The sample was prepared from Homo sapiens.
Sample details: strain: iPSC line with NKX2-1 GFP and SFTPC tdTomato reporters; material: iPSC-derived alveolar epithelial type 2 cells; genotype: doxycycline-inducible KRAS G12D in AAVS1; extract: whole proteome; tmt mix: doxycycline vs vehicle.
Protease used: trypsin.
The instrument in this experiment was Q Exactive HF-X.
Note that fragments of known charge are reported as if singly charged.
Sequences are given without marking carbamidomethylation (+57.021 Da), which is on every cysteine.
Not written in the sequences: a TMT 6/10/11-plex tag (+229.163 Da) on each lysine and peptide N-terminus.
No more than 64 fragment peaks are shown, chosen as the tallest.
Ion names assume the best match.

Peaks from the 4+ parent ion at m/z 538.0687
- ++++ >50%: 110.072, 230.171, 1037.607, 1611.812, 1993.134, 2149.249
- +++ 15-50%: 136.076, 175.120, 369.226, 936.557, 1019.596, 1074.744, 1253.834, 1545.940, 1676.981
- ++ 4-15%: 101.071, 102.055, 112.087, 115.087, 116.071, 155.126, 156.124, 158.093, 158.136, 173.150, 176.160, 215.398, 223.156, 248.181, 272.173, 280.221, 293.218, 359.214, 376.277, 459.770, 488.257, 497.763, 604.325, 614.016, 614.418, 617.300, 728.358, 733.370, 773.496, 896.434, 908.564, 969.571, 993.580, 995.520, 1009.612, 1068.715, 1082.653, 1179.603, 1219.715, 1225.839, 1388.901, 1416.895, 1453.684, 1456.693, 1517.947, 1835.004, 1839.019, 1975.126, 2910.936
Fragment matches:
y1+	175.120
y5+	604.325
y6+	733.370
y7+	896.434
b5+	1253.834
b6+	1416.895
b7+	1545.940
b8+	1676.981
y1-NH3+	158.093
a5+	1225.839
a6+	1388.901
a7+	1517.947
parent+	2149.249
E immonium	102.055
H immonium	110.072
R-NH3 immonium	112.087
Y immonium	136.076
intact tag	230.171
Best match: KATKHYEMLANR
Estimated probability: 90%
Other contenders: none
Chemical formula: C87[13C]12H164N23[15N]3O24S; Mass error: +0.5 ppm; Cleavages seen: 5 of 11; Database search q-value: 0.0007; From protein: Protein transport protein Sec23B (SEC23B, Q15437)